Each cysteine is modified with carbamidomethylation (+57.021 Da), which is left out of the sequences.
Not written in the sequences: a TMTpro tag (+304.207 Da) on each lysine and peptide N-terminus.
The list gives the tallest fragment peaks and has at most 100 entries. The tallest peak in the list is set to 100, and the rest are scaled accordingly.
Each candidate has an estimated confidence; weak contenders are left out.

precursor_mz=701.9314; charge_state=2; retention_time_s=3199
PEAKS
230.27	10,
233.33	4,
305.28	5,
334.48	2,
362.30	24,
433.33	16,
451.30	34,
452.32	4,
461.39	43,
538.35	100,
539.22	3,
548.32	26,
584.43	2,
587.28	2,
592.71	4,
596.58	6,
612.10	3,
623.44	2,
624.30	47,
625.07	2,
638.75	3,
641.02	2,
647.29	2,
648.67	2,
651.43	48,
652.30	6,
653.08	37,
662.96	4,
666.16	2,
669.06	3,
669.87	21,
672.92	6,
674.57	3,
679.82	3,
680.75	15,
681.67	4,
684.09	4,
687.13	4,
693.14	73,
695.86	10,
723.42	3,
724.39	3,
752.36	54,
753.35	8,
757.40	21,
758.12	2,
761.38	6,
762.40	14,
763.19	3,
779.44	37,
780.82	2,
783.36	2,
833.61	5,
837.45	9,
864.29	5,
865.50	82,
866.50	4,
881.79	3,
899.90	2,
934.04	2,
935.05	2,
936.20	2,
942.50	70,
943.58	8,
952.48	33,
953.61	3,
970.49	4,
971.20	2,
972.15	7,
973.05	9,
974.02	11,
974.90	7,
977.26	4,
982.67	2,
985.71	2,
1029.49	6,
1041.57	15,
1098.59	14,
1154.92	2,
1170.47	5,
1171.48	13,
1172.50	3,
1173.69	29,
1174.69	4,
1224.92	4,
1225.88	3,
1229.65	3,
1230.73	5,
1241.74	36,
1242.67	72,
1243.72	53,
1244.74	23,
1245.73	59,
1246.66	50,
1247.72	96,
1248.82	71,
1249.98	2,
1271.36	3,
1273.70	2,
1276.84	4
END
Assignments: {"y1": 451.30, "y2": 538.35, "y3": 651.43, "y4": 779.44, "y5": 942.50, "y6": 1041.57, "b1": 362.30, "b2": 461.39, "b3": 624.30, "b4": 752.36, "b5": 865.50, "b6": 952.48, "y4-H2O": 761.38, "y4-NH3": 762.40, "a2 or y1-H2O": 433.33, "parent-H2O²⁺": 693.14, "y1 13C": 452.32, "y2 13C": 539.22, "y3 13C": 652.30, "b4 13C": 753.35, "b5 13C": 866.50, "y5 13C": 943.58, "b6 13C": 953.61}
Top hit: GVYQISK (prob. 99%)
PTMs: only the fixed ones
Calculated monoisotopic mass: 1401.8477 Da
Precursor mass error: +0.4 ppm
Bonds covered: 6 of 6
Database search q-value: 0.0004
Source protein: Echinoderm microtubule-associated protein-like 4 (EML4, Q9HC35)
Location: 497-503
Protein's organism: Homo sapiens
Measured neutral mass: 1401.848 Da

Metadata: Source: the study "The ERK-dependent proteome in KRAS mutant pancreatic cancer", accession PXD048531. The sample was taken from Homo sapiens. Recorded for this sample: material: cultured cells; health: pancreatic ductal adenocarcinoma (KRAS mutant); extract: total peptides (global proteome); multiplexed conditions: SCH772984 1 uM vs vehicle (DMSO), 1 h and 24 h; fraction: 16. Proteolysis was carried out with trypsin. MS2 spectra: CID, acquired on Orbitrap Fusion Lumos. MS2 resolution: low (0.5 m/z tolerance).